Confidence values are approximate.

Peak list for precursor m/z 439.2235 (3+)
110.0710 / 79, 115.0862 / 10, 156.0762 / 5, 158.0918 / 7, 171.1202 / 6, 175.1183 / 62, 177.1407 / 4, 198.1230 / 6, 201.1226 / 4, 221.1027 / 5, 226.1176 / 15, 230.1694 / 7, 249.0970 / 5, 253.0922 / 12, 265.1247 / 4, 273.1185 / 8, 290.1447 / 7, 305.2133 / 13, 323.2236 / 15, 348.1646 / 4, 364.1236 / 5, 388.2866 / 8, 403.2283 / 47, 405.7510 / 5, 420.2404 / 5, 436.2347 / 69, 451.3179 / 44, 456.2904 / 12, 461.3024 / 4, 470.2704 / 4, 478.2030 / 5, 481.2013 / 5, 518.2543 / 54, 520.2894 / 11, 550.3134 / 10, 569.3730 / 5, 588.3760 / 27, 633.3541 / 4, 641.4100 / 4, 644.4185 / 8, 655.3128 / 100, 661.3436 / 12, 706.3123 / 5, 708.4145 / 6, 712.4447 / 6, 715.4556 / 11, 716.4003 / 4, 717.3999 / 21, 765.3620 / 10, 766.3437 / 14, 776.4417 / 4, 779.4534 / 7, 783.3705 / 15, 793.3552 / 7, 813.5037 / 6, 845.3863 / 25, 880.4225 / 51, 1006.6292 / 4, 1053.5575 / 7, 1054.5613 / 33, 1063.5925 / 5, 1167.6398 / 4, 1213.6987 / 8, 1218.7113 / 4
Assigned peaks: -
Sequence: no reliable match

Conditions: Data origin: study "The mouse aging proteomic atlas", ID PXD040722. Derived from Mus musculus. Experimental condition: strain: C57BL/6J; genotype: wild type; mixed in run: ages 6, 15, 24 and 30 months. Digestion: trypsin. Note that the instrument was Orbitrap Fusion Lumos.